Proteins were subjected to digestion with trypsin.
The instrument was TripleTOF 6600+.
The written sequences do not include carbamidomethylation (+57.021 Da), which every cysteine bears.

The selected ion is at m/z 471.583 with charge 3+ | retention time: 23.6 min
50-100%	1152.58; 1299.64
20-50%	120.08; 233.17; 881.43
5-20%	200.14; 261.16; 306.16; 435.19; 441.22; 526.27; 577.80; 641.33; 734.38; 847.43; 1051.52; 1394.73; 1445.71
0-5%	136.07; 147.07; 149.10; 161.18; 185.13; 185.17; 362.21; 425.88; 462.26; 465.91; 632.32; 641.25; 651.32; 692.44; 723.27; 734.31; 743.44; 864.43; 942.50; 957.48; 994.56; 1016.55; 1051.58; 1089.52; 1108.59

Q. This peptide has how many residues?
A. The peptide is 12 residues long.

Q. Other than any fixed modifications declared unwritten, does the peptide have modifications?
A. The answer is no.

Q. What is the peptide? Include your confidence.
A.
1. LFTGLFGNKEMR, probability 99%

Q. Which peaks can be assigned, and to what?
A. 120.08 is imm F, 233.17 is a2, 261.16 is b2, 306.16 is y2, 362.21 is b3, 435.19 is y3, 441.22 is y7(2+), 465.91 is precursor-17(3+), 526.27 is y9(2+), 641.33 is y11-18(2+), 881.43 is y7, 1051.52 is y9, 1152.58 is y10, 1299.64 is y11

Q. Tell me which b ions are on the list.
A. b2 and b3.

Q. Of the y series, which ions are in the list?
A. y2, y3, y7, y9, y10 and y11.

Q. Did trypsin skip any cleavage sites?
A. Missed sites: 1, after K9.